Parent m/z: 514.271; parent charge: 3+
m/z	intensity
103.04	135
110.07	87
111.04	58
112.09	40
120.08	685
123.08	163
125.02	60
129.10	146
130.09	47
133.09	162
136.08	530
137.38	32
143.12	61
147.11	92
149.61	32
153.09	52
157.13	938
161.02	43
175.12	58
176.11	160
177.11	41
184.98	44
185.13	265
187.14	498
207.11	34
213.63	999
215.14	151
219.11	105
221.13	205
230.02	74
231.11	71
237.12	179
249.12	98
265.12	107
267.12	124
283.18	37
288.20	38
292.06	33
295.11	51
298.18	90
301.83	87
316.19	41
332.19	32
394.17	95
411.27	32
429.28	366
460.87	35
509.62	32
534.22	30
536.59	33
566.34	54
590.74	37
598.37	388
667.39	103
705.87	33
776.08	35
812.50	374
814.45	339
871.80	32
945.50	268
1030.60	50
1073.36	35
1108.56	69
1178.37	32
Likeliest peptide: ALFTYMFTHPGKK
Certainty: 99%
Other candidates: none close
PTMs: none
Chemical formula: C74H109N17O17S
Monoisotopic mass: 1539.7908 Da
Cleavages seen: 9 of 12
Protein match: 1,4-alpha-glucan branching enzyme GlgB (glgB, P52981)
Residues: 580-592
Species: Synechocystis sp.
Order not shown by the fragments: A1-L2, P10-K12
Fragment matches: 157.13 is a2, 120.08 is F immonium, 136.08 is Y immonium, 429.28 is y4, 814.45 is y7, 945.50 is y8, 185.13 is b2, 221.13 is int(FT-CO), 237.12 is int(TY-CO), 129.10 is y1-H2O, 267.12 is int(YM-CO), 265.12 is int(TY), 667.39 is y6, 249.12 is int(FT), 147.11 is y1, 110.07 is H immonium, 231.11 is int(FT-H2O), 1108.56 is y9, 566.34 is y5, 295.11 is int(YM), 130.09 is y1-NH3, 283.18 is int(PGK), 332.19 is b3, 411.27 is y4-H2O

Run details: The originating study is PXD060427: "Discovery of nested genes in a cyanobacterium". The sample material stems from Synechocystis sp. PCC 6803. Recorded for this sample: strain: PCC 6803 wild type; material: cells; genotype: wild type carrying rhamnose-inducible FLAG-tagged protein plasmid; medium: CD medium, high-density cultivation; time: 24 h after rhamnose induction; extract: anti-FLAG co-immunoprecipitation eluate. Protease for the digest: trypsin. Analysis was carried out on Q Exactive HF. These are deconvoluted peaks, so an ion of higher charge, the precursor included, can appear at its 1+ m/z.